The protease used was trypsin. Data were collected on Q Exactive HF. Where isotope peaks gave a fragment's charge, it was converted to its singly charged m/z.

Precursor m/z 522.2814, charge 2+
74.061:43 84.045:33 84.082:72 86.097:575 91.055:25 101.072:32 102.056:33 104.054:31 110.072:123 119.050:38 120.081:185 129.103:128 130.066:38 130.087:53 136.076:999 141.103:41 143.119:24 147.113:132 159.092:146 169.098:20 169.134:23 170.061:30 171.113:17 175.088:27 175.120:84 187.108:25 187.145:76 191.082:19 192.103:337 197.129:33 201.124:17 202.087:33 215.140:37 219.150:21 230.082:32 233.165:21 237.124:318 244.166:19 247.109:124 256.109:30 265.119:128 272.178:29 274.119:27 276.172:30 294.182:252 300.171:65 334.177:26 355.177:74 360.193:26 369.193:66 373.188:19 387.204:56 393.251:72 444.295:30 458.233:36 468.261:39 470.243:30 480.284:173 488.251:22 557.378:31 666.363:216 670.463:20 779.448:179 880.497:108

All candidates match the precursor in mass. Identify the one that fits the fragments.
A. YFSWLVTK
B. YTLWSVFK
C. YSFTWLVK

Answer: B (YTLWSVFK). Looking at matched b and y ions, we get 2 for A, 8 for B and 2 for C.

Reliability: 0.99
Peaks accounted for: {"T immonium": 74.06, "K-NH3 immonium": 84.08, "L/I immonium": 86.10, "F immonium": 120.08, "y1-H2O": 129.10, "y1-NH3": 130.09, "Y immonium": 136.08, "y1": 147.11, "W immonium": 159.09, "int(SV-H2O)": 169.10, "int(SV)": 187.11, "int(TL-CO)": 187.15, "int(TL-H2O)": 197.13, "int(TL)": 215.14, "a2": 237.12, "b2-H2O": 247.11, "int(WS-H2O)": 256.11, "b2": 265.12, "int(LW-CO)": 272.18, "int(WS)": 274.12, "y2-H2O": 276.17, "y2": 294.18, "int(LW)": 300.17, "int(SVF)": 334.18, "int(WSV-H2O)": 355.18, "b3-H2O": 360.19, "int(LWS-H2O)": 369.19, "int(WSV)": 373.19, "int(LWS)": 387.20, "y3": 393.25, "y4": 480.28, "int(TLWS)": 488.25, "y5": 666.36, "y6": 779.45, "y7": 880.50}